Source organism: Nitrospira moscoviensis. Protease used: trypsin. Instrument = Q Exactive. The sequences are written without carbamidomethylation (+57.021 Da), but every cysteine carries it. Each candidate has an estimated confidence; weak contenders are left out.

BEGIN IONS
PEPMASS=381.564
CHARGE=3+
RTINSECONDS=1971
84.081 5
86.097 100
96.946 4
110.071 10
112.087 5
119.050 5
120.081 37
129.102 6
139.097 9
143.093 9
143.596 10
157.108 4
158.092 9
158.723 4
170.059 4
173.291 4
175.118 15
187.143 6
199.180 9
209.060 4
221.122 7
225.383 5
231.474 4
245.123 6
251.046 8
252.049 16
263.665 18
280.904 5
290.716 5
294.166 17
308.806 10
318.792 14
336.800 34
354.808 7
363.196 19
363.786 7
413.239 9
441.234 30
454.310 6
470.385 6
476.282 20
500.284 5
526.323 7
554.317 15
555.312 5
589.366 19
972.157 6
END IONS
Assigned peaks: 175.118 y1 +R | 363.196 y3 +TS | 476.282 y4 +L | 589.366 y5 +L | 294.166 b2 +RH | 441.234 b3 +F | 221.122 b3²⁺ | 554.317 b4 +I | 157.108 y1-H2O | 158.092 y1-NH3 | 245.123 y2-NH3 | 413.239 a3 | 526.323 a4 | 86.097 imm(L/I) | 110.071 imm(H) | 112.087 imm(R-NH3) | 120.081 imm(F)
Interpretation: RHFILLTSR
Reliability: 0.99
Elemental formula: C52H87N17O12; Calculated monoisotopic mass: 1141.6720 Da; Share of listed intensity explained: 58%; Bonds covered: 6 of 8; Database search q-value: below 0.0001; Source protein: Uncharacterized protein (NITMOv2_3585, A0A0K2GH91); Protein positions: 141-149; Neutral mass: 1141.670 Da; Order taken from the database: R1-H2, T7-S8